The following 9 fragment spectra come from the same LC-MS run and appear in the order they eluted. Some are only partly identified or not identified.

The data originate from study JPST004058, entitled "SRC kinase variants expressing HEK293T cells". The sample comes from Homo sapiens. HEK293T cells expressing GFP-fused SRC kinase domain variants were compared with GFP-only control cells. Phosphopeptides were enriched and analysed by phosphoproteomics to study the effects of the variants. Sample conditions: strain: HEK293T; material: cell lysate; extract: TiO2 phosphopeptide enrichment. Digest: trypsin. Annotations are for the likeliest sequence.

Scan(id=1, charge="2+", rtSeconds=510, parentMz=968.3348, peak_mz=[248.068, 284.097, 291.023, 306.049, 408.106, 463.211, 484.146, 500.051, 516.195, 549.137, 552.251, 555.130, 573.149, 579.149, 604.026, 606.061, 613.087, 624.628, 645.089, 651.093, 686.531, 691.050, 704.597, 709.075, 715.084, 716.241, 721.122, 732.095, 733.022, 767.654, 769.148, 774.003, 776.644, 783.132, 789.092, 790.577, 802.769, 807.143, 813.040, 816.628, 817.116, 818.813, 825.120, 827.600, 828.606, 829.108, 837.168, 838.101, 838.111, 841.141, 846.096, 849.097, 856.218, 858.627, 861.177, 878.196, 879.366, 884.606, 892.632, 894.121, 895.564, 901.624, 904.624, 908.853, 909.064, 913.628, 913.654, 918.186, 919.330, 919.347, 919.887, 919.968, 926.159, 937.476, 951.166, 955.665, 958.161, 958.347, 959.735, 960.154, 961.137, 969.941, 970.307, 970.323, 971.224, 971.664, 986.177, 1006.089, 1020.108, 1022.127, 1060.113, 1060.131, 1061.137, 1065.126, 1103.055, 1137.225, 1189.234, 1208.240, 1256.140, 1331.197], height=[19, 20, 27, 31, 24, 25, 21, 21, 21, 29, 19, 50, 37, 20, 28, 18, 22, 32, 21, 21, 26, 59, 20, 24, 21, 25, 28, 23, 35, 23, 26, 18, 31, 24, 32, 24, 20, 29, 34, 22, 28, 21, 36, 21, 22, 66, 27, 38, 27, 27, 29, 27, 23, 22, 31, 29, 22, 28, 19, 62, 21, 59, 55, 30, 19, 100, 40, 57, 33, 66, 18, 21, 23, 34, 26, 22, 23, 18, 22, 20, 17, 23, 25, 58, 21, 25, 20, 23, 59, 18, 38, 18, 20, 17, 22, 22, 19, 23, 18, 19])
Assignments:
463.211  y3 +C[Carbamidomethyl]QR
818.813  y14-17^2
716.241  b7-98
919.347  precursor-98^2
Candidate peptides:
1) S[Phospho]DESGEEKN[Deamidated]GDEDC[Carbamidomethyl]QR (low, 50%)
2) S[Phospho]DESGEEKNGDEDC[Carbamidomethyl]QR as its M+1 isotope (very low, 10%)

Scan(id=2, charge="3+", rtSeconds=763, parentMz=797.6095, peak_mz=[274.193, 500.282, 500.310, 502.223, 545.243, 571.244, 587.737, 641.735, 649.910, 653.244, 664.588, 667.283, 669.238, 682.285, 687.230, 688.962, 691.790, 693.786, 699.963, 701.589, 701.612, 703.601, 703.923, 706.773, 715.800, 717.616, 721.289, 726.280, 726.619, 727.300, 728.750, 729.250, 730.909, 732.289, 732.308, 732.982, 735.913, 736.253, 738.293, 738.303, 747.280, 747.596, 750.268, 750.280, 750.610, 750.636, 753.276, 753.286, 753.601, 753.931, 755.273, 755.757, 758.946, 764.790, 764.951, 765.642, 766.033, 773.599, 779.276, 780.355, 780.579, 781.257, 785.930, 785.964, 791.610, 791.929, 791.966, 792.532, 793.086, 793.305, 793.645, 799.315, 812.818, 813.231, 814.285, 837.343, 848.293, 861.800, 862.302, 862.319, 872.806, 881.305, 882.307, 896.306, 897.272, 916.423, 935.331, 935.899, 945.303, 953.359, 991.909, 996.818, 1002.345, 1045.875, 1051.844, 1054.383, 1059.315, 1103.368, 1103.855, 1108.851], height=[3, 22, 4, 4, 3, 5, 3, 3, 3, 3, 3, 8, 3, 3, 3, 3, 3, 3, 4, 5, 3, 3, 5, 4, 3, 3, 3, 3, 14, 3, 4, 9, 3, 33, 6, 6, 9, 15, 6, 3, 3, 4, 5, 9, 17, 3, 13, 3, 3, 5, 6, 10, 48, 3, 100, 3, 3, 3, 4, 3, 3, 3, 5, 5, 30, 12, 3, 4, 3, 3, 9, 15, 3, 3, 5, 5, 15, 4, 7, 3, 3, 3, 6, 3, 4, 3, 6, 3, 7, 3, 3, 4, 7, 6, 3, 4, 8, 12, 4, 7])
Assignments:
274.193  y2 +VR
500.282  y4 +PE
667.283  y5 +S[Phospho]
935.331  y7 +TS[Phospho]
687.230  y10^2 +RS[Phospho]D
755.757  y11^2 +H
861.800  y13^2 +PD
945.303  y14^2 +S[Phospho]
1103.368  y17^2 +SQT
735.913  y17^3
502.223  b5
881.305  b8 +S[Phospho]PD
587.737  b10^2 +HR
728.750  b12^2 +S[Phospho]D
779.276  b13^2 +T
1059.315  b17^2
1108.851  b18^2 +V
837.343  y7-98
706.773  y11-98^2
812.818  y13-98^2
896.306  y14-98^2
1054.383  y17-98^2
571.244  b6-98
897.272  b15-98^2
764.951  precursor-98^3
791.610  precursor-18^3
791.929  precursor-17^3
736.253  y17^3 isotope
862.302  y13^2 isotope
Candidate peptides:
1) GQSQTS[Phospho]PDHRS[Phospho]DTS[Phospho]S[Phospho]PEVR (fairly high, 90%)
2) GQSQTS[Phospho]PDHRS[Phospho]DT[Phospho]SS[Phospho]PEVR (very low, 10%)
Mods: phosphorylation on S6, phosphorylation on S11, phosphorylation on S14 and phosphorylation on S15 | Elemental formula: C81H135N29O47P4 | Monoisotopic mass: 2389.8016 Da | Intensity explained: 43% | Bonds covered: 12 of 18 | Source protein: Serine/arginine repetitive matrix protein 2 (SRRM2, Q9UQ35)

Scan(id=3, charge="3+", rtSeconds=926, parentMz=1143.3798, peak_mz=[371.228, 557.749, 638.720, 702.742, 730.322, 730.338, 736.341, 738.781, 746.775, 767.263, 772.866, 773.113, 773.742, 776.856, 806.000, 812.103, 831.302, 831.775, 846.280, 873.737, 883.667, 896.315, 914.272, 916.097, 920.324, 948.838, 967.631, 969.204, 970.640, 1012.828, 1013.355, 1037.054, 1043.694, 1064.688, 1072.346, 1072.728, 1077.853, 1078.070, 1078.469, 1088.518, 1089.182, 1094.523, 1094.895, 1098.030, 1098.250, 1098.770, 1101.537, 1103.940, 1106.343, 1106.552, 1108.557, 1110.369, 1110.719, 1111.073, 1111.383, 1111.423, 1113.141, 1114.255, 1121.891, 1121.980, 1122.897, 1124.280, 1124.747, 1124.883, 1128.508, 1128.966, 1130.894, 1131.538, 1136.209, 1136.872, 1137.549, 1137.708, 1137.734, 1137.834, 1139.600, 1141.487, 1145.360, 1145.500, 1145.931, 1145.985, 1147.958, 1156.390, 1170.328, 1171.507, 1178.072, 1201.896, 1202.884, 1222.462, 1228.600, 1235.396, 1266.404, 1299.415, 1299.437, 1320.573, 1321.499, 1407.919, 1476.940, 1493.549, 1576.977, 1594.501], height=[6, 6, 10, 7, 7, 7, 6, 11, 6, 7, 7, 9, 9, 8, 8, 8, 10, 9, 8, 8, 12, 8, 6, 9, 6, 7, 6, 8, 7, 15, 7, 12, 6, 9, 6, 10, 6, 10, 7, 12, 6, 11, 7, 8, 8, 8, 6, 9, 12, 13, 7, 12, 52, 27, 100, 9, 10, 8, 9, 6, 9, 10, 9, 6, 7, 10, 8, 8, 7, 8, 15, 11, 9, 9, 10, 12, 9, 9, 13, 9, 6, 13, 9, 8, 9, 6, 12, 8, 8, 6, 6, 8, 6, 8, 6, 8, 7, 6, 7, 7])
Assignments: nothing assigned
Candidate peptides: unidentified

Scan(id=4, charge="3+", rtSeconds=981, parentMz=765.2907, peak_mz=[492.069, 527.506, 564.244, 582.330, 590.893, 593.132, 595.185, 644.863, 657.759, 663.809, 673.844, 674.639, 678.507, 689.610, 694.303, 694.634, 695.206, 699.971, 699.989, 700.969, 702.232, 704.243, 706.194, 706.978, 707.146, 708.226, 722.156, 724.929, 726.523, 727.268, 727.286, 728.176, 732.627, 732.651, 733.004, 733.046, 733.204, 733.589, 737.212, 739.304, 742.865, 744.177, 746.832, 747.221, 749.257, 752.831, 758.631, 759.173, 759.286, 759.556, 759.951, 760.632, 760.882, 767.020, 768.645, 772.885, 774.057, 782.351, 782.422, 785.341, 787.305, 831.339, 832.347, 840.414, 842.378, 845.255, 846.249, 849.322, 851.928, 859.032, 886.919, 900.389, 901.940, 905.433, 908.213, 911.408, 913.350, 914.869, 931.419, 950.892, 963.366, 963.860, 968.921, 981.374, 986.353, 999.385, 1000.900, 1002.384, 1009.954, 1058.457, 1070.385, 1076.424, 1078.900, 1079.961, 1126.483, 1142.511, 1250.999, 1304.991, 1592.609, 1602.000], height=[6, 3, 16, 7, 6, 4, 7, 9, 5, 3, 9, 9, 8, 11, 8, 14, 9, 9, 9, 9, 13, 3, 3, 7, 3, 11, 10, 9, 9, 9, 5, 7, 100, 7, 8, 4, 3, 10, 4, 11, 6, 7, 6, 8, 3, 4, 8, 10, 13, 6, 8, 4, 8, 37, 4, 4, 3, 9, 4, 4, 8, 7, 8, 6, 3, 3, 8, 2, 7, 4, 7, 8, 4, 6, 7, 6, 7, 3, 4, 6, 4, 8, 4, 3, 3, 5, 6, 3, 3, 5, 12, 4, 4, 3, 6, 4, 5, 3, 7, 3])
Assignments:
787.305  y6
900.389  y7 +L
1126.483  y9 +PE
831.339  y13^2
963.366  y15^2 +PS[Phospho]
1078.900  y17^2 +C[Carbamidomethyl]A
845.255  b7
782.351  y13-98^2
1070.385  b9-98
732.627  precursor-98^3
759.286  precursor-18^3
963.860  y15^2 isotope
Candidate peptides:
1) HC[Carbamidomethyl]APS[Phospho]PDRS[Phospho]PELSSS[Phospho]RDR (very low, 20%)
2) HC[Carbamidomethyl]APS[Phospho]PDRS[Phospho]PELSS[Phospho]SRDR (very low, 15%)
3) HC[Carbamidomethyl]APS[Phospho]PDRS[Phospho]PELS[Phospho]SSRDR (very low, 10%)

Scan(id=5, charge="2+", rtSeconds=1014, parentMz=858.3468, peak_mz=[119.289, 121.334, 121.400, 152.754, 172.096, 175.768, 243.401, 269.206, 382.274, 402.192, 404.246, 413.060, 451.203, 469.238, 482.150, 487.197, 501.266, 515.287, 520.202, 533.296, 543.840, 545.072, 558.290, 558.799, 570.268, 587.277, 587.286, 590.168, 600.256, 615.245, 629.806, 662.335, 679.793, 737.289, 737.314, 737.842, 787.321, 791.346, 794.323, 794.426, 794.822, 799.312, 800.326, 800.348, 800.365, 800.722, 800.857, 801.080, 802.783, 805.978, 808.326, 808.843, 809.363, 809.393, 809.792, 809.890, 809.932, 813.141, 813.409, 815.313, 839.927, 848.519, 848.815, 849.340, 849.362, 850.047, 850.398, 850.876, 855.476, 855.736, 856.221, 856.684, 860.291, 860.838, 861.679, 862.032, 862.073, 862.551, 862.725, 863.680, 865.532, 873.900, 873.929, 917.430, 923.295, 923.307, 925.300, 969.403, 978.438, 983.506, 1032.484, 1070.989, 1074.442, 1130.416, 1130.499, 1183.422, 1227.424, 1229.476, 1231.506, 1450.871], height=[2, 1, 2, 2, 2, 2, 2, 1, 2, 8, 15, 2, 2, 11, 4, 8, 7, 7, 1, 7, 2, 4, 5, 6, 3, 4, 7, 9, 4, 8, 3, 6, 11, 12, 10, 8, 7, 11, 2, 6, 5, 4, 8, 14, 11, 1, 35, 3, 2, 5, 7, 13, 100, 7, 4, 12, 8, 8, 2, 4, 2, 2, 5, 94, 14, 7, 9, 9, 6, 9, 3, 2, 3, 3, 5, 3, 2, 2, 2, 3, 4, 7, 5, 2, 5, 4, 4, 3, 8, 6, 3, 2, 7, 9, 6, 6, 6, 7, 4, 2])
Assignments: nothing assigned
Candidate peptides: none found

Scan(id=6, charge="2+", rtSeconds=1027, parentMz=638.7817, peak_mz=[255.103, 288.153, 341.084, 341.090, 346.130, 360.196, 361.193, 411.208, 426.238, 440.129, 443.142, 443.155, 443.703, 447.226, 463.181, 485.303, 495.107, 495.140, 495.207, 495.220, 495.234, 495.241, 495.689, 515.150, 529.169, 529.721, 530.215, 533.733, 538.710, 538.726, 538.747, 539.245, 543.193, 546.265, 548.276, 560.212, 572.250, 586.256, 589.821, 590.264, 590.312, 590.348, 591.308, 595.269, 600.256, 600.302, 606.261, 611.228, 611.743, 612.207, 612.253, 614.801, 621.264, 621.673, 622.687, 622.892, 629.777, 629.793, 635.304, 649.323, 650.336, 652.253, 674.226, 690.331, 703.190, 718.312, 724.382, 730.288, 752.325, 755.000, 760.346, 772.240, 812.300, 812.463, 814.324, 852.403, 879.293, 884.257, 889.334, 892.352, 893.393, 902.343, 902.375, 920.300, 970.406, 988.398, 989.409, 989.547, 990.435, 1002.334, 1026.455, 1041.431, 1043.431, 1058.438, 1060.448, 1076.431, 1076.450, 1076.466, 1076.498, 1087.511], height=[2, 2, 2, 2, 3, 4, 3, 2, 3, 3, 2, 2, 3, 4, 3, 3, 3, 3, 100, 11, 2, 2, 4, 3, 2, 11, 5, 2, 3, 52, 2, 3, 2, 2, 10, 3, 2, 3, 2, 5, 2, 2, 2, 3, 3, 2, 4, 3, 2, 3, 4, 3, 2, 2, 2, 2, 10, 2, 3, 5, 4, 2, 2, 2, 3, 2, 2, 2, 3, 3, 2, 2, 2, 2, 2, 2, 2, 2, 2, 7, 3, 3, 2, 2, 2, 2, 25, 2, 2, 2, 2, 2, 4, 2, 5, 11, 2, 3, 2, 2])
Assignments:
360.196  y3 +ANR
447.226  y4 +S
548.276  y5 +T
649.323  y6 +T
892.352  y7 +Y[Phospho]
989.409  y8 +P
495.207  y8^2
1076.450  y9 +S
538.726  y9^2
595.269  y10^2 +L
288.153  b3 +SLS
988.398  b9
1058.438  y9-18
529.721  y9-18^2
530.215  y9-17^2
586.256  y10-18^2
970.406  b9-18
629.777  precursor-18^2
341.090  internal PY[Phospho]
529.169  internal SPY[Phospho]T
Candidate peptides:
1) SLSPY[Phospho]TTSANR (high, 99%)
Mods: phosphorylation on Y5 | Elemental formula: C50H82N15O22P | Monoisotopic mass: 1275.5496 Da | Intensity explained: 54% | Bonds covered: 9 of 10 | Source protein: Metastasis-associated protein MTA2 (MTA2, O94776) | Termini: one end was not made by the enzyme

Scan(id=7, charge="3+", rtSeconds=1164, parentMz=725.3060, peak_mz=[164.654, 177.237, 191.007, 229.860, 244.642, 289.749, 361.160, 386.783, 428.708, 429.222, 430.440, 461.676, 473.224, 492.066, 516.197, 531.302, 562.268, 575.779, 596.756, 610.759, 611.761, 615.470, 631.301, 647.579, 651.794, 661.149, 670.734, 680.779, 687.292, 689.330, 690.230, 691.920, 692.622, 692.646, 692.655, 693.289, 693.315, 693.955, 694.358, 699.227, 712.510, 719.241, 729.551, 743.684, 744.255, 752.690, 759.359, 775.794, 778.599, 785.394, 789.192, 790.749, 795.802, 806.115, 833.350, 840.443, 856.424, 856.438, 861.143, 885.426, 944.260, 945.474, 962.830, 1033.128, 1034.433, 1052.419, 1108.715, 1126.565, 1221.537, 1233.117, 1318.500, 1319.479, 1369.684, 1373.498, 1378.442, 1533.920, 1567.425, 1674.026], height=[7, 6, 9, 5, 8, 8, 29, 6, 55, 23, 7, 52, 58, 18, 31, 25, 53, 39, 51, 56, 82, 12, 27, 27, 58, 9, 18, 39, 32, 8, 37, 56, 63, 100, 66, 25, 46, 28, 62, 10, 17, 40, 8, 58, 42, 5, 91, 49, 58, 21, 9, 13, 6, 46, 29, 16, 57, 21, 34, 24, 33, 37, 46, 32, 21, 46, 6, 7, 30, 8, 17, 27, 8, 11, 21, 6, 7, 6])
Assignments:
631.301  y5
759.359  y6 +Q
856.424  y7 +P
428.708  y7^2
833.350  y14^2
690.230  b5
1318.500  b11
885.426  b8-98
1052.419  b9-98
610.759  b11-98^2
692.646  precursor-98^3
Candidate peptides:
1) AKT[Phospho]QT[Phospho]PPVS[Phospho]PAPQPTEER (medium, 75%)

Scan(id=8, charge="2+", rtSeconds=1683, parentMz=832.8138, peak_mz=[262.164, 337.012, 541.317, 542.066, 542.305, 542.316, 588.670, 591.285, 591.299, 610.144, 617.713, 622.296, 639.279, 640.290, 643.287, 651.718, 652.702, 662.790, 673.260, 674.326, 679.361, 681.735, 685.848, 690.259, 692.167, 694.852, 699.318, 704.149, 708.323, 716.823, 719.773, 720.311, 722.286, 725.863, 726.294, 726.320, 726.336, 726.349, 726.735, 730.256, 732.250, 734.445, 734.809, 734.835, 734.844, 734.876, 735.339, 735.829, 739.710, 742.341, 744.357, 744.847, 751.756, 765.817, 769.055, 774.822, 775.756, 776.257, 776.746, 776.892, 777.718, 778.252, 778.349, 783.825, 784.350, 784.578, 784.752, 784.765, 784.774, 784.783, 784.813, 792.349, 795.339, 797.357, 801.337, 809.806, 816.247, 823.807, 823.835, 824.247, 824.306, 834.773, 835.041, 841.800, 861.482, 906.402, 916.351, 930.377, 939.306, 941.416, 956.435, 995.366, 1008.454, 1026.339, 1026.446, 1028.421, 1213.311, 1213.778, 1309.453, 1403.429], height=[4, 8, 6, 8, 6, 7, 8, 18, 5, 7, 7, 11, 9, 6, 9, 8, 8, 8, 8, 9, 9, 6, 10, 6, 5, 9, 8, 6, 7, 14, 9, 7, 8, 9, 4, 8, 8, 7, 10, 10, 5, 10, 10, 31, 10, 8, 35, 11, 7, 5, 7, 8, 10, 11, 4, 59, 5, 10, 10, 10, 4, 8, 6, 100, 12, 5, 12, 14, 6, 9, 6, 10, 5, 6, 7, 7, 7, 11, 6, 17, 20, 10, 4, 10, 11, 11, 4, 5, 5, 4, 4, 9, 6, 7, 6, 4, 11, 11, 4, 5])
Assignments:
591.285  y5
939.306  y7 +S[Phospho]T[Phospho]
1026.339  y8 +S
639.279  b5
726.320  b6 +S
674.326  y6-98
719.773  y12-98^2
541.317  b5-98
708.323  b6-18
795.339  b7-98
783.825  precursor-98^2
823.807  precursor-18^2
824.306  precursor-17^2
Candidate peptides:
1) KPFS[Phospho]VSS[Phospho]T[Phospho]PTMSR (low, 60%)

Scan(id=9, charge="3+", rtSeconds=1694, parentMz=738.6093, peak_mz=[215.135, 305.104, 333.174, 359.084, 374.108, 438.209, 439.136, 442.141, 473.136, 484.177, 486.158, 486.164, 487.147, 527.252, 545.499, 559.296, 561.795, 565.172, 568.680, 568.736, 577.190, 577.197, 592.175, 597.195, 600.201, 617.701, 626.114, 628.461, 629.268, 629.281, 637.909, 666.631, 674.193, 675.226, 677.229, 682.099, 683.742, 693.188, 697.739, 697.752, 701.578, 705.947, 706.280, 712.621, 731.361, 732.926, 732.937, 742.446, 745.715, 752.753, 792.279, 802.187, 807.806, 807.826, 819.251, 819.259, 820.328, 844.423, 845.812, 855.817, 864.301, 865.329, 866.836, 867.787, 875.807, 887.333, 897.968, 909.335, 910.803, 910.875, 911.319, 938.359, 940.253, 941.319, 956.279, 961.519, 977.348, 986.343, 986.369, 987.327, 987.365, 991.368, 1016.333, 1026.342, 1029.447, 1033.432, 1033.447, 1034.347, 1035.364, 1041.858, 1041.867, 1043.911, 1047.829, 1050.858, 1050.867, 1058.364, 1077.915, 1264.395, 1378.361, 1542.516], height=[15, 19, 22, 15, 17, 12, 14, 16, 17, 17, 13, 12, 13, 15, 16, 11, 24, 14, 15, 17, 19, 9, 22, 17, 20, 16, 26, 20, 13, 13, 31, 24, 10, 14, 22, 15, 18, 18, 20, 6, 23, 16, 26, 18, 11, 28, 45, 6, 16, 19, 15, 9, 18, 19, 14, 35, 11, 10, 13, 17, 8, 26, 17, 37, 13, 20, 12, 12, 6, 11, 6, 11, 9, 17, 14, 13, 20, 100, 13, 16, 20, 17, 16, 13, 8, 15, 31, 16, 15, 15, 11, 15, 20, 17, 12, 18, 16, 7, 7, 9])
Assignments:
333.174  y3 +ADK
820.328  y6 +Y[Phospho]IM
1033.447  y8 +NV
629.268  y10^2 +SH
807.806  y12^2 +Y[Phospho]N
986.343  y14^2 +Y[Phospho]N
1050.867  y15^2 +E
486.164  b3 +LEY[Phospho]
600.201  b4 +N
697.739  b10^2
819.259  b11^2 +Y[Phospho]
875.807  b12^2 +I
941.319  b13^2 +M
1034.347  b15^2 +AD
559.296  y5-18
855.817  y13-18^2
977.348  y14-18^2
1041.858  y15-18^2
940.253  b6-17
215.135  a2
705.947  precursor-98^3
732.926  precursor-17^3
438.209  internal SHNV
706.280  precursor-98^3 isotope
Candidate peptides:
1) LEY[Phospho]NY[Phospho]NSHNVY[Phospho]IMADK (high, 99%)
Mods: phosphorylation on Y3, phosphorylation on Y5 and phosphorylation on Y11 | Elemental formula: C88H131N22O37P3S | Monoisotopic mass: 2212.7979 Da | Intensity explained: 30% | Bonds covered: 11 of 15 | Source protein: Green fluorescent protein (GFP, P42212)